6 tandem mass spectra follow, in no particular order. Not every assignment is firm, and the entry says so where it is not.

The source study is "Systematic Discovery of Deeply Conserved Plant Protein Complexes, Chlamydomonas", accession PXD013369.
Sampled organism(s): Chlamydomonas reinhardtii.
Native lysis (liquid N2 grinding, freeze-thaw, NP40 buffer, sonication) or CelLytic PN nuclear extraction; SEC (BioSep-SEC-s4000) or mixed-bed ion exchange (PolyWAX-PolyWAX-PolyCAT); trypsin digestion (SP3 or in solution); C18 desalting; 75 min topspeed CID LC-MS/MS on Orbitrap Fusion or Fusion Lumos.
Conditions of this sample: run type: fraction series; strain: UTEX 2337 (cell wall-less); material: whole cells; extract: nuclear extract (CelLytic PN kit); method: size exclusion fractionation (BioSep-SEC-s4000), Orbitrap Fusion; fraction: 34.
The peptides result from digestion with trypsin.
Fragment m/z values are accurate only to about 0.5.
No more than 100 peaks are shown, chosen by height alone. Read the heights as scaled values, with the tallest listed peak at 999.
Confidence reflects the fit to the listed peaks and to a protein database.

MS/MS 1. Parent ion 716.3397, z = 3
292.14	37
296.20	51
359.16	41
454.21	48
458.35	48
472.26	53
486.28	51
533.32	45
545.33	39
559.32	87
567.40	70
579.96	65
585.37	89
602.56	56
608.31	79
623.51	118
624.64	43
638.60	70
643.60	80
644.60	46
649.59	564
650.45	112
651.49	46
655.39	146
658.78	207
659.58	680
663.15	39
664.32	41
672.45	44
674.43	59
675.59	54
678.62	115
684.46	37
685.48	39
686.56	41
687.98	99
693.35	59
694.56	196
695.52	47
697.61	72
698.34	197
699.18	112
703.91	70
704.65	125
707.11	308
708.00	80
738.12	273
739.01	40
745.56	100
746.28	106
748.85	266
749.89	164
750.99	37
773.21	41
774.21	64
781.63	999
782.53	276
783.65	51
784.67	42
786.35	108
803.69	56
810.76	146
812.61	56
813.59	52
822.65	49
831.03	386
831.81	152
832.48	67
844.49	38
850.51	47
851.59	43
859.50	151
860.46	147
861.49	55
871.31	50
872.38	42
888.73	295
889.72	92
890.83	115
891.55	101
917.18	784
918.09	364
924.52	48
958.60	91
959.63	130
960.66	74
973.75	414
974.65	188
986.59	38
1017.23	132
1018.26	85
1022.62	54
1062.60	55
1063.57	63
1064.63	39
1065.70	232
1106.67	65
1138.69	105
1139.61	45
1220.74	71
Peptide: LSLGDVSSAASSAGLHGDSAMGR isolated at M+1 [0.99]
Explained intensity: 39%
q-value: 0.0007
Assignments: 693.35 is y_7, 579.96 is y_12++, 623.51 is y_13++, 694.56 is y_15++, 738.12 is y_16++, 781.63 is y_17++, 831.03 is y_18++, 888.73 is y_19++, 917.18 is y_20++, 973.75 is y_21++, 649.59 is y_21+++, 1017.23 is y_22++, 678.62 is y_22+++, 486.28 is b_5, 585.37 is b_6, 672.45 is b_7, 986.59 is b_22++, 296.20 is b_3-H2O, 658.78 is y_14++ or b_15++

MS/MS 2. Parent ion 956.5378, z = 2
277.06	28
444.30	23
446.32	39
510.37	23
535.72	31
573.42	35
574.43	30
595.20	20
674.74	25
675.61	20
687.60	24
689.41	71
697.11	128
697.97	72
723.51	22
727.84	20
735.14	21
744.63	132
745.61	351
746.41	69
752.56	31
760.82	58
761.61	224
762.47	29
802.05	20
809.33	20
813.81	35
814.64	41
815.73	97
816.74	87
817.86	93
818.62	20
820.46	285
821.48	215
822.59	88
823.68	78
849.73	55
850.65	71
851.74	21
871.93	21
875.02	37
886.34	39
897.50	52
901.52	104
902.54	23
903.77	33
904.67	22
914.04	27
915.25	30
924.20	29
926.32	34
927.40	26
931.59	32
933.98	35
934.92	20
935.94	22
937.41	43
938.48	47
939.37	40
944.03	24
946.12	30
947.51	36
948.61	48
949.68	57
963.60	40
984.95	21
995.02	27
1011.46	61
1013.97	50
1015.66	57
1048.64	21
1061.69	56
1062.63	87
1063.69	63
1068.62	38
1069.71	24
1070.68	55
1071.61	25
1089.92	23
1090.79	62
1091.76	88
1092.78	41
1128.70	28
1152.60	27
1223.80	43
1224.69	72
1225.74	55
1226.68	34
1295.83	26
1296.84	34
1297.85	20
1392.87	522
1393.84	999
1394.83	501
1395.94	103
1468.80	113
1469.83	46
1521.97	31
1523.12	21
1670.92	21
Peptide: YLIKPAYLKPASTTSTR isolated at M+2 [0.99]
Explained intensity: 22%
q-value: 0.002
Assignments: 723.51 is y_7, 820.46 is y_8, 948.61 is y_9, 1061.69 is y_10, 1224.69 is y_11, 1295.83 is y_12, 1392.87 is y_13, 697.11 is y_13++, 277.06 is b_2, 1090.79 is b_9, 446.32 is y_4-H2O, 931.59 is y_9-NH3, 1062.63 is a_9, 817.86 is y_15++ or b_15++, 1225.74 is y_11 isotope

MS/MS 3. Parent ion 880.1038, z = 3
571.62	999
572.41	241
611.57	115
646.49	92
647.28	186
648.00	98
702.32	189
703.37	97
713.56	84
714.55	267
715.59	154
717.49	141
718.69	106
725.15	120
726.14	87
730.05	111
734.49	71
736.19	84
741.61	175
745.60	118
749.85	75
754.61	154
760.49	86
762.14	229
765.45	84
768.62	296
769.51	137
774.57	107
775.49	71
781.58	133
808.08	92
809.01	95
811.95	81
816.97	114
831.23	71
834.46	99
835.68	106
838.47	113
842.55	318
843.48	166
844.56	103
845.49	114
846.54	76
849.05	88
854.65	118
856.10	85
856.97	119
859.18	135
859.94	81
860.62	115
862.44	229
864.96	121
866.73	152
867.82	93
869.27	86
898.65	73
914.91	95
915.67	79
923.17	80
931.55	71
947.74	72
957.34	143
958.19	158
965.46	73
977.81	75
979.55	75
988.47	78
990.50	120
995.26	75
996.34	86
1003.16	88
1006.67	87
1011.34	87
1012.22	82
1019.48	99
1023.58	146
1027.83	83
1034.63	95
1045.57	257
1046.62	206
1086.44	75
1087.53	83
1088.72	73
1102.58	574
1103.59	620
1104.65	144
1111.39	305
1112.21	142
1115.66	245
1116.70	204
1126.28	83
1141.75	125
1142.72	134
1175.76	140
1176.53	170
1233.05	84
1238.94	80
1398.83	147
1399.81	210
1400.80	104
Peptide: RQGYVLGVGGQPADHPYPAAADELR isolated at M+1 [0.95]
Explained intensity: 24%
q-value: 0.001
Assignments: 745.60 is y_7, 842.55 is y_8, 1102.58 is y_10, 713.56 is y_13++, 762.14 is y_14++, 854.65 is y_16++, 717.49 is b_6, 774.57 is b_7, 1115.66 is b_11, 1398.83 is b_14, 768.62 is b_15++, 898.65 is b_17++, 1111.39 is b_22++, 1175.76 is b_23++, 988.47 is y_9-NH3, 816.97 is b_16++ or y_15-H2O++, 843.48 is y_8 isotope, 1116.70 is b_11 isotope

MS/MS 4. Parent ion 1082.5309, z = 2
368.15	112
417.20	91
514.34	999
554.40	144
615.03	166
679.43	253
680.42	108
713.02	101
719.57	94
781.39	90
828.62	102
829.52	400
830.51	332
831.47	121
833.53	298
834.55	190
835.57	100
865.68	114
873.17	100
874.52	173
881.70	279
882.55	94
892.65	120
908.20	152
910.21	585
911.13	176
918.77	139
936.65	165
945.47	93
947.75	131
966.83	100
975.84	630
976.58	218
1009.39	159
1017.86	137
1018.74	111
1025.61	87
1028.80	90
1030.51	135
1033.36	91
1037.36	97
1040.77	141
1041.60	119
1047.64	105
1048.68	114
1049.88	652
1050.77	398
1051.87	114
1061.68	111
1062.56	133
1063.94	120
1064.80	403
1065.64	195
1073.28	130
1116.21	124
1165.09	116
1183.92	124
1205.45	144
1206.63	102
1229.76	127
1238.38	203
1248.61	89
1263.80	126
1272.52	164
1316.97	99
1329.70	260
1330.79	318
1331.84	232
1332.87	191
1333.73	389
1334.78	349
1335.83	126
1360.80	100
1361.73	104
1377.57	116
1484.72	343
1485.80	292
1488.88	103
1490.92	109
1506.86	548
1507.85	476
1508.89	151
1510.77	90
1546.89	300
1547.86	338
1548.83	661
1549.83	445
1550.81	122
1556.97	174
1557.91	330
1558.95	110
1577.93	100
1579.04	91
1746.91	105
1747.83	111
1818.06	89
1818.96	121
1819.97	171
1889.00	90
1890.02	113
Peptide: NVMGPSAPFTNRPDYVAAQK isolated at M+1 [0.65]; alternatively NVMGPSAPFTN(deam)RPDYVAAQK [0.30]
The 1 Da shift has two readings: isotope or deamidation.
Assignments (best match): 417.20 is y_4, 679.43 is y_6, 1047.64 is y_9, 1506.86 is y_13, 1577.93 is y_14, 881.70 is y_16++, 1818.96 is y_17, 910.21 is y_17++, 975.84 is y_18++, 1272.52 is b_12, 1484.72 is b_14, 1746.91 is b_16, 1818.06 is b_17, 1889.00 is b_18, 1030.51 is y_9-NH3, 1073.28 is precursor-H2O++, 680.42 is y_6 isotope, 1485.80 is b_14 isotope, 1507.85 is y_13 isotope, 1579.04 is y_14 isotope, 1747.83 is b_16 isotope, 1890.02 is b_18 isotope

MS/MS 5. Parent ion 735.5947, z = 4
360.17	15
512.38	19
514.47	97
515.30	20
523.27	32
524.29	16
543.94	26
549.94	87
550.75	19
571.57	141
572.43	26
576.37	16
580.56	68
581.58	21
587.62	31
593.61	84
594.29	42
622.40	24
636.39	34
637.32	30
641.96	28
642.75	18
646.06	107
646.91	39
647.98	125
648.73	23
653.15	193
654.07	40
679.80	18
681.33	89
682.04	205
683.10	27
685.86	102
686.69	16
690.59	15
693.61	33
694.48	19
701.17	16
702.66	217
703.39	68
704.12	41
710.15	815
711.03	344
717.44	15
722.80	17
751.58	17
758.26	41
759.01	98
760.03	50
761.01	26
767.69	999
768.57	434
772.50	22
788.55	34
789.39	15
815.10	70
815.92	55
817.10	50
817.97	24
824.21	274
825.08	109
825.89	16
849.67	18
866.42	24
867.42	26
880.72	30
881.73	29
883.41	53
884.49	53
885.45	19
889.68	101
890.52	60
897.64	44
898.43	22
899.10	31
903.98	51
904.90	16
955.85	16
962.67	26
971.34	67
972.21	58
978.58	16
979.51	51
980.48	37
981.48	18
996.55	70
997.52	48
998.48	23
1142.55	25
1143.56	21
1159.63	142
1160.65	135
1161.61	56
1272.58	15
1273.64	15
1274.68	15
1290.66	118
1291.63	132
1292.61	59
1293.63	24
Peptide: LDYTENFLYMLDGGYNPQYRPNPR isolated at M+3 [0.80]; alternatively LDYTENFLYMLDGGYN(deam)PQYRPNPR isolated at M+2 [0.10]
The 1 Da shift has two readings: isotope or deamidation.
Assignments (best match): 514.47 is y_8++, 571.57 is y_9++, 653.15 is y_10++, 681.33 is y_11++, 710.15 is y_12++, 767.69 is y_13++, 824.21 is y_14++, 549.94 is y_14+++, 593.61 is y_15+++, 647.98 is y_16+++, 883.41 is b_7, 996.55 is b_8, 1159.63 is b_9, 1290.66 is b_10, 646.06 is b_10++, 702.66 is b_11++, 866.42 is b_7-NH3, 979.51 is b_8-NH3, 1142.55 is b_9-NH3, 889.68 is y_15++ or b_15-H2O++, 980.48 is b_8-NH3 isotope, 997.52 is b_8 isotope, 1143.56 is b_9-NH3 isotope

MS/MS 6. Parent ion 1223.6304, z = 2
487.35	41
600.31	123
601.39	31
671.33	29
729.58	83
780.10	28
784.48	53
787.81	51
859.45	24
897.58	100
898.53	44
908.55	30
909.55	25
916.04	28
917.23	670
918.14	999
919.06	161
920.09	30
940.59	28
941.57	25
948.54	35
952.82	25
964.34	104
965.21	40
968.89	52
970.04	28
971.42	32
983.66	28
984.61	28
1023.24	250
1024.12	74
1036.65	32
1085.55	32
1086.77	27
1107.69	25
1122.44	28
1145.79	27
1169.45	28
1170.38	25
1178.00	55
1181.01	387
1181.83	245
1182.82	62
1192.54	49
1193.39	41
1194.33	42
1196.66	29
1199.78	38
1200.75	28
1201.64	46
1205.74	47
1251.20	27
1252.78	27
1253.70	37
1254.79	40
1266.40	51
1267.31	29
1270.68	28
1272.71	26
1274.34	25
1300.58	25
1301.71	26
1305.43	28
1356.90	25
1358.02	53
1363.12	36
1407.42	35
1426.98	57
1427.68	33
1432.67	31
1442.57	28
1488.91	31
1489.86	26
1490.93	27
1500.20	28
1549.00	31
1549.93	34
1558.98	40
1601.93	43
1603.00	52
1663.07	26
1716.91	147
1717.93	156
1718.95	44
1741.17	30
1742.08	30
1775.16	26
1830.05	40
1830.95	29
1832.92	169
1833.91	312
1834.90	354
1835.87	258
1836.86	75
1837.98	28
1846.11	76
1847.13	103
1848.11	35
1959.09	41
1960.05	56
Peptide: AC(cam)RPDAILSTNTSTIDIELVGAK isolated at M+1 [0.90]
Explained intensity: 21%
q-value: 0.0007
Assignments: 487.35 is y_5, 729.58 is y_7, 1145.79 is y_11, 1549.00 is y_15, 1775.16 is y_17, 1846.11 is y_18, 1107.69 is y_21++, 600.31 is b_5, 671.33 is b_6, 784.48 is b_7, 897.58 is b_8, 984.61 is b_9, 1085.55 is b_10, 1199.78 is b_11, 1488.91 is b_14, 1601.93 is b_15, 1716.91 is b_16, 1830.05 is b_17, 1959.09 is b_18, 940.59 is y_9-NH3, 1272.71 is a_12, 601.39 is b_5 isotope, 898.53 is b_8 isotope, 1200.75 is b_11 isotope, 1489.86 is b_14 isotope, 1549.93 is y_15 isotope, 1603.00 is b_15 isotope, 1717.93 is b_16 isotope, 1830.95 is b_17 isotope, 1847.13 is y_18 isotope, 1960.05 is b_18 isotope